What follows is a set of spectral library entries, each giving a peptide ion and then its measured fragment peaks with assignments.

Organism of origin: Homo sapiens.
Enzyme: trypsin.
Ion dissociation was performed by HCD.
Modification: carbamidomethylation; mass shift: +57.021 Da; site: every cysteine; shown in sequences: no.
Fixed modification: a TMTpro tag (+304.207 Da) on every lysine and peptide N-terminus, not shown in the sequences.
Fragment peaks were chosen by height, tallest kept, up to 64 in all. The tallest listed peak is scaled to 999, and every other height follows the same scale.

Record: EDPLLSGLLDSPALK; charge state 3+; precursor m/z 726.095
120.08	200	?
136.08	69	?
141.10	81	int. PA-CO
143.12	47	?
157.10	49	int. SP-CO
159.09	53	?
167.08	48	int. SP-H2O
169.10	129	int. PA
175.12	42	?
183.11	150	int. LS-H2O
183.15	51	?
185.09	57	int. SP
199.18	43	?
201.12	99	int. LS
203.07	104	int. DS
211.11	61	?
227.84	372	?
230.17	81	?
233.18	42	?
240.13	93	int. LSG-H2O
256.13	75	int. SPA
258.14	96	int. LSG
298.14	62	int. LDS-H2O
305.21	97	cleaved tag
314.21	55	int. LLS
316.15	41	int. LDS
323.22	50	?
323.67	92	?
349.15	51	?
366.75	81	y4 2+
367.25	98	?
380.21	119	?
388.29	55	?
395.15	121	?
413.17	415	?
434.26	100	b1
436.76	200	?
451.32	788	y1
471.27	150	?
480.27	43	?
486.25	41	?
498.25	105	?
499.78	184	?
508.78	55	?
522.36	61	?
526.25	163	?
549.28	679	b2
564.40	366	y2
580.34	58	?
635.44	247	y3
646.34	393	b3
669.42	54	?
731.42	179	a4
732.49	626	y4
759.42	999	b4
819.52	144	y5
872.50	272	b5
916.54	49	y6-H2O
934.55	207	y6
959.53	75	b6
998.55	65	b7-H2O
1016.55	340	b7
1047.63	51	y7
1129.64	98	b8
How sure: very high, 99%

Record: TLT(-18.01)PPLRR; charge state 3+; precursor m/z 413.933
120.07	59	?
152.11	228	?
153.10	179	int. T(-18.01)P-CO
157.11	106	y1-H2O
158.09	78	y1-NH3
159.08	114	?
175.12	999	y1
181.10	251	int. T(-18.01)P
183.15	87	int. PL-CO
209.09	86	?
211.14	62	int. PL
227.84	62	?
253.17	71	?
266.19	56	?
271.18	56	y4 2+
287.70	271	?
305.21	141	cleaved tag
311.19	84	y5-NH3 2+
319.71	212	y5 2+
325.22	59	?
336.22	633	?
350.22	79	?
361.23	74	y6 2+
362.23	80	?
367.24	97	int. PLR
375.22	54	?
378.27	102	a1
384.27	53	?
385.26	217	?
388.25	99	?
406.26	753	b1
408.26	109	precursor-NH3 3+
417.77	84	y7 2+
422.28	74	?
423.29	113	?
427.28	79	y3-NH3
464.30	172	int. PPLR
481.32	219	?
482.31	163	?
499.33	116	?
507.30	58	?
519.34	223	b2
524.33	620	y4-NH3
531.31	57	?
534.32	63	?
539.33	97	?
539.83	244	?
540.33	295	?
541.36	509	y4
541.83	156	?
542.33	191	?
542.84	295	?
578.38	76	?
596.39	56	?
602.38	276	b3
621.38	313	y5-NH3
638.41	257	y5
678.43	67	?
704.42	107	y6-NH3
721.44	78	y6
732.41	62	?
817.50	158	y7-NH3
834.53	96	y7
918.55	52	?
How sure: high, 90%